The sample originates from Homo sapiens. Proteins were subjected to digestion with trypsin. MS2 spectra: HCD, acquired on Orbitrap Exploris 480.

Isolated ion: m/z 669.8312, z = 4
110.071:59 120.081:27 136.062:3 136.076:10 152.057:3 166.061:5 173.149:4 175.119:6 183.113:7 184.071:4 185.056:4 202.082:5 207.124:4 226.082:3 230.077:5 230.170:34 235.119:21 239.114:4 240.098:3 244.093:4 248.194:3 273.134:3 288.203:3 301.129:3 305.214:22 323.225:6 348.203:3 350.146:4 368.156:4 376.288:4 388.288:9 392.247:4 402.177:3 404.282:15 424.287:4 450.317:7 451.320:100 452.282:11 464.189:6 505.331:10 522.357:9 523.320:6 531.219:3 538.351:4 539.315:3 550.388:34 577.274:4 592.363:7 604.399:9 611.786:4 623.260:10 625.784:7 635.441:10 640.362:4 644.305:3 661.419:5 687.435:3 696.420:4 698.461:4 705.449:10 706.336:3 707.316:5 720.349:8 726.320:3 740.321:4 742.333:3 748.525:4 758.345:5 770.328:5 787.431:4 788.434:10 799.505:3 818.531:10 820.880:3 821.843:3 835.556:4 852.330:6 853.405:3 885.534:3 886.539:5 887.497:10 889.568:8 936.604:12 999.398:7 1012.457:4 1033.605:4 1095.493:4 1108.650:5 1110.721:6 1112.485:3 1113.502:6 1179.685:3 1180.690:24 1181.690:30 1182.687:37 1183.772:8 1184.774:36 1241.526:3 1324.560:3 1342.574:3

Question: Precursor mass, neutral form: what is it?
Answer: 2675.296 Da, which is the difference m/z − 1.00728 multiplied by 4.

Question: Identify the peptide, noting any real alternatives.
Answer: NDPHLC(cam)DFIETHYLNEQVK(tmtpro) - high

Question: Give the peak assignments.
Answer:
451.320: y(1)
550.388: y(2)
230.077: b(2)
464.189: b(4)
577.274: b(5)
852.330: b(7)
999.398: b(8)
1112.485: b(9)
1241.526: b(10)
1342.574: b(11)
740.321: b(12)^2
821.843: b(13)^2
1113.502: b(18)^2
661.419: y(3)-NH3
1324.560: b(11)-H2O
202.082: a(2)
348.203: int(PHL)
350.146: int(DPH)
368.156: int(ETH)
402.177: int(THY)
531.219: int(ETHY)
623.260: int(PHLC(cam)D)
770.328: int(PHLC(cam)DF)
110.071: immonium H
120.081: immonium F
136.076: immonium Y
305.214: whole tag

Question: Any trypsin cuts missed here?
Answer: None.

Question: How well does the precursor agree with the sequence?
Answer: The deviation from the calculated m/z of 669.8316 is -0.7 ppm.